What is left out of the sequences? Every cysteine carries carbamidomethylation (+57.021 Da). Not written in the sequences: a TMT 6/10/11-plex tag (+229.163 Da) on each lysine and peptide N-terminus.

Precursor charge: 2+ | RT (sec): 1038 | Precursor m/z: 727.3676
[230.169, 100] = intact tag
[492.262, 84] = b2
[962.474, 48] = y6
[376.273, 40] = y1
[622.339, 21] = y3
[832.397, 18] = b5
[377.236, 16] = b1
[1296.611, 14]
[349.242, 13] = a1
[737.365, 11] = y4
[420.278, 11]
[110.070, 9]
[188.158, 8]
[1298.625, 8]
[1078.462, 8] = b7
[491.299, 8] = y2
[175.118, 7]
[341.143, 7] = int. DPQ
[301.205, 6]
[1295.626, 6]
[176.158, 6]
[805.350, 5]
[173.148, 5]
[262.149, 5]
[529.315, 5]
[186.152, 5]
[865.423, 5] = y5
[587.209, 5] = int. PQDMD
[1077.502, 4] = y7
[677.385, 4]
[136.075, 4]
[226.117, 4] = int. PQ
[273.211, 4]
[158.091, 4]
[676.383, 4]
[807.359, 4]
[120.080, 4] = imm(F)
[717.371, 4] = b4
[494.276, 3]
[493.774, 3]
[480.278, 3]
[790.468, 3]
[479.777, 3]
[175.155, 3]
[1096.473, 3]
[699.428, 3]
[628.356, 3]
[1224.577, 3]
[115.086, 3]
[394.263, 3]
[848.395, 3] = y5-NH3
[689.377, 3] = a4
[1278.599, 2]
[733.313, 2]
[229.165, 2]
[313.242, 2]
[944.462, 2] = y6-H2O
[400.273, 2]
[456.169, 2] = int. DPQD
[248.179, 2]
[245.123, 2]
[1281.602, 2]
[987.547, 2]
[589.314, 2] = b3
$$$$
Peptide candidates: {"FDPQDMDK": "99%"}
Modified residues: only the fixed ones; Calculated monoisotopic mass: 1452.7325 Da; Error: -8.1 ppm; Backbone bonds with an ion: 7 of 7; Neutral mass: 1452.721 Da

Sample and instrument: Protease: trypsin. The data were collected using HCD fragmentation.